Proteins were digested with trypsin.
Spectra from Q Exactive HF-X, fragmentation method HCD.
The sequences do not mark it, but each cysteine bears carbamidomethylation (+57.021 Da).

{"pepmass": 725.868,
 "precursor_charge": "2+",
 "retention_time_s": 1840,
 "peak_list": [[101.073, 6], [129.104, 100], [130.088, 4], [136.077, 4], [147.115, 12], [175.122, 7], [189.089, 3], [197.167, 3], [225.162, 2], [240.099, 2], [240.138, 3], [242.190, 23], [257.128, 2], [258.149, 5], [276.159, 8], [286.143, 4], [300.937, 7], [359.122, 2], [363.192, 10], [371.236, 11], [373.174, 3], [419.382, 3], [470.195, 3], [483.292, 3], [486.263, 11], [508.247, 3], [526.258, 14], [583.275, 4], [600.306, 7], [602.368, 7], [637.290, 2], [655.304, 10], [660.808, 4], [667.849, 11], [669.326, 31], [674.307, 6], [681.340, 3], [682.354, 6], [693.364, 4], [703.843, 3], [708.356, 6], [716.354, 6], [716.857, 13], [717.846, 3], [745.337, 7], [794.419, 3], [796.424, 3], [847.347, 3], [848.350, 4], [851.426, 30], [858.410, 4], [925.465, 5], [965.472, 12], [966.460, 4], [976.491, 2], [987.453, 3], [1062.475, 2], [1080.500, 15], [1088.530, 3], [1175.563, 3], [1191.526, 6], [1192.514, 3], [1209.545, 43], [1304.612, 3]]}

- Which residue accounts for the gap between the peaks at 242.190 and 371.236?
  gap=129.046; residue=glutamate (E); residue mass=129.043

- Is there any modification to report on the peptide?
  No, none.

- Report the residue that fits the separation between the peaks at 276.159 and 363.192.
  The residue mass of serine (S) is 87.032, which matches the gap of 87.033.

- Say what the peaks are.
  147.115 = y1, 276.159 = y2, 363.192 = y3, 526.258 = y4, 655.304 = y5, 851.426 = y7, 965.472 = y8, 1080.500 = y9, 1209.545 = y10, 669.326 = y11^2, 242.190 = b2, 371.236 = b3, 486.263 = b4, 600.306 = b5, 796.424 = b7, 1304.612 = b11, 129.104 = y1-H2O, 130.088 = y1-NH3, 258.149 = y2-H2O, 508.247 = y4-H2O, 637.290 = y5-H2O, 1191.526 = y10-H2O, 1192.514 = y10-NH3, 660.808 = y11-NH3^2, 225.162 = b2-NH3, 583.275 = b5-NH3, 716.857 = p-H2O^2, 359.122 = int(EDN), 373.174 = int(KED), 136.077 = Imm-Y

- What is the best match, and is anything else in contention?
  LKEDNPVEYSEK
Estimated confidence: near certain

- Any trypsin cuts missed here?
  After K2; 1 in total.